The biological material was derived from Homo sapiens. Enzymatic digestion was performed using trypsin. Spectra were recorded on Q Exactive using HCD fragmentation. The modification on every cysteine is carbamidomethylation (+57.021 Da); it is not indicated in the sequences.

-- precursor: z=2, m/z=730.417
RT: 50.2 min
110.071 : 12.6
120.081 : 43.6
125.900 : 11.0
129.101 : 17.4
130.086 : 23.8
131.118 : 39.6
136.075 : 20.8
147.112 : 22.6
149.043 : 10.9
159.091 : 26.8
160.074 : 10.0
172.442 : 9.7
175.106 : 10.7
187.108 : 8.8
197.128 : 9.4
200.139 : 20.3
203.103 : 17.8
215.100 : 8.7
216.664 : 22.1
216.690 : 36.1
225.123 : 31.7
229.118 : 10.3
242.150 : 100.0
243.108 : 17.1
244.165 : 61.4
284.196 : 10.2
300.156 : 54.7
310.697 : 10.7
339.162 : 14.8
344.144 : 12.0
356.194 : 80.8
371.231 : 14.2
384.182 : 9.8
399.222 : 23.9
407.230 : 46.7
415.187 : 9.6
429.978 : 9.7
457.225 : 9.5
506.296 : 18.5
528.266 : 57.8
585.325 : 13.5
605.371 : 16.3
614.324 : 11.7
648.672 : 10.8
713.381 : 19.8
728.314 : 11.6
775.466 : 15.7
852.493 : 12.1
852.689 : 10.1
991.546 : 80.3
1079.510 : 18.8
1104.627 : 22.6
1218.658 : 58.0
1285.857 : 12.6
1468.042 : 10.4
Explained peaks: 147.11 y1 +K, 244.17 y2 +P, 407.23 y3 +Y, 506.30 y4 +V, 605.37 y5 +V, 775.47 y7 +GL, 991.55 y9 +SE, 1104.63 y10 +I, 1218.66 y11 +N, 242.15 b2 +LQ, 356.19 b3 +N, 129.10 y1-18, 130.09 y1-17, 225.12 b2-17, 339.16 b3-17, 243.11 internal QN, 300.16 internal EGL, 399.22 internal EGLV, 136.08 immonium Y
Likeliest peptide: LQNISEGLVVYPK (confidence 0.99)
Molecular formula: C67H110N16O20
Theoretical neutral mass: 1458.8082 Da
Explained intensity: 55%
Bonds covered: 9 of 12
From protein: Adenylosuccinate lyase (ADSL, P30566)
Protein positions: 355-367
Organism: Homo sapiens
Observed mass: 1458.819 Da